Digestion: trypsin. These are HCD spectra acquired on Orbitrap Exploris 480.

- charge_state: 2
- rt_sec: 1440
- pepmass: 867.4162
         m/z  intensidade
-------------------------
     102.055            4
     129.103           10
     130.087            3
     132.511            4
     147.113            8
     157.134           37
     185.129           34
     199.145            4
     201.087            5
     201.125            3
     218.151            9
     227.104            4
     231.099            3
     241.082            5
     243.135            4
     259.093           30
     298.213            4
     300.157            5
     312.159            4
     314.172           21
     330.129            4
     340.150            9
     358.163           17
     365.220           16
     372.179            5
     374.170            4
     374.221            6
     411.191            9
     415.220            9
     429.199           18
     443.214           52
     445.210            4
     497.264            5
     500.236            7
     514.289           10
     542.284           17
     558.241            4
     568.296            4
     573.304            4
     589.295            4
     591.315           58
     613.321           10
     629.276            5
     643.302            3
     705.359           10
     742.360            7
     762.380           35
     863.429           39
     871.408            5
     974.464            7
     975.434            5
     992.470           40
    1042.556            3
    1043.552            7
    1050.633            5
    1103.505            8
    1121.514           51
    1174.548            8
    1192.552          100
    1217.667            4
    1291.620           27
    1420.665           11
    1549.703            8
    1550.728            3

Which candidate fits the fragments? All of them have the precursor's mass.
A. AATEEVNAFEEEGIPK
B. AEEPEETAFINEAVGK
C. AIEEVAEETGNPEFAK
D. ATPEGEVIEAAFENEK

Chosen: C (AIEEVAEETGNPEFAK).

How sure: near certain
Fragment annotation: 147.113 is y1 +K | 218.151 is y2 +A | 365.220 is y3 +F | 591.315 is y5 +PE | 705.359 is y6 +N | 762.380 is y7 +G | 863.429 is y8 +T | 992.470 is y9 +E | 1121.514 is y10 +E | 1192.552 is y11 +A | 1291.620 is y12 +V | 1420.665 is y13 +E | 1549.703 is y14 +E | 185.129 is b2 +AI | 314.172 is b3 +E | 443.214 is b4 +E | 542.284 is b5 +V | 613.321 is b6 +A | 742.360 is b7 +E | 871.408 is b8 +E | 129.103 is y1-H2O | 130.087 is y1-NH3 | 201.125 is y2-NH3 | 573.304 is y5-H2O | 974.464 is y9-H2O | 1103.505 is y10-H2O | 1174.548 is y11-H2O | 157.134 is a2 | 415.220 is a4 | 514.289 is a5 | 201.087 is AE internal | 227.104 is PE internal | 231.099 is ET internal | 241.082 is EE-H2O internal | 243.135 is IE internal | 259.093 is EE internal | 300.157 is EVA internal | 330.129 is AEE internal | 340.150 is EEV-H2O internal | 358.163 is EEV internal | 372.179 is IEE internal | 374.170 is PEF internal | 429.199 is EEVA internal | 445.210 is PEFA internal | 102.055 is immonium E